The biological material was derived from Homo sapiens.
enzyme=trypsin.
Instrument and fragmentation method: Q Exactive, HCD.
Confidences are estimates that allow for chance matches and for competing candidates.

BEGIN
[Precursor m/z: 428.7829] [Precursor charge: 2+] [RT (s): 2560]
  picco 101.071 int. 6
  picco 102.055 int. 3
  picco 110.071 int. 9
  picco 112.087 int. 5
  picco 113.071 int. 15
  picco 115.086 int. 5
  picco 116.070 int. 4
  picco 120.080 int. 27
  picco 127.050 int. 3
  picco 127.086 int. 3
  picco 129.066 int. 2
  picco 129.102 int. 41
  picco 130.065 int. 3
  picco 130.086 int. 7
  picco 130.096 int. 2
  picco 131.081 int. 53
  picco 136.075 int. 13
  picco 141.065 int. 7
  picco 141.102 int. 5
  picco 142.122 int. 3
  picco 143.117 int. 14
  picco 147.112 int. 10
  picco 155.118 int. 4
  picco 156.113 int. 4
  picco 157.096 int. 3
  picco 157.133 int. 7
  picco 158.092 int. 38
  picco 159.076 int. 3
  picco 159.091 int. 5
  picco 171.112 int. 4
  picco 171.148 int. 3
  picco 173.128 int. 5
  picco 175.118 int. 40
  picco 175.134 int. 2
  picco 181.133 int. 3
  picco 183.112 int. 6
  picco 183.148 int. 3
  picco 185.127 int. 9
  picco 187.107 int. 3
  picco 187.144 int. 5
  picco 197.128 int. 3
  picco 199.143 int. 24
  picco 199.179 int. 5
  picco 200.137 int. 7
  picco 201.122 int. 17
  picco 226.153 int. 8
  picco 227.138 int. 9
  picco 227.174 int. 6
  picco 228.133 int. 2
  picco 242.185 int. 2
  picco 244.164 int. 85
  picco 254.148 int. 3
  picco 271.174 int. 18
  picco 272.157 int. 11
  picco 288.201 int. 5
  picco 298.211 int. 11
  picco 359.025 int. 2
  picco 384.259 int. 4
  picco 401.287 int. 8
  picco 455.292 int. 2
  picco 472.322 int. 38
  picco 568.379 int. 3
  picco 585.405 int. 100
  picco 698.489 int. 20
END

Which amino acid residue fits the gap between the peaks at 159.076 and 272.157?
Gap: 113.081 | Match: leucine or isoleucine (L/I) | Residue mass: 113.084

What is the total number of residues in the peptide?
7 residues in total.

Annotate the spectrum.
175.118 -> y1+ | 288.201 -> y2+ | 401.287 -> y3+ | 472.322 -> y4+ | 585.405 -> y5+ | 698.489 -> y6+ | 159.076 -> b1+ | 272.157 -> b2+ | 158.092 -> y1-NH3+ | 271.174 -> y2-NH3+ | 384.259 -> y3-NH3+ | 455.292 -> y4-NH3+ | 568.379 -> y5-NH3+ | 254.148 -> b2-H2O+ | 131.081 -> a1+ | 244.164 -> a2+ | 157.133 -> internal LA-CO | 185.127 -> internal LA | 199.179 -> internal LL-CO | 227.174 -> internal LL | 298.211 -> internal LLA | 112.087 -> imm(R-NH3)

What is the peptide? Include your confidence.
#1 [Carbamidomethyl]-TLLAILR | 0.85

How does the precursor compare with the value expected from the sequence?
Calculation gives m/z 428.7844, hence an error of -3.4 ppm.

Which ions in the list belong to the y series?
y1, y2, y3, y4, y5 and y6.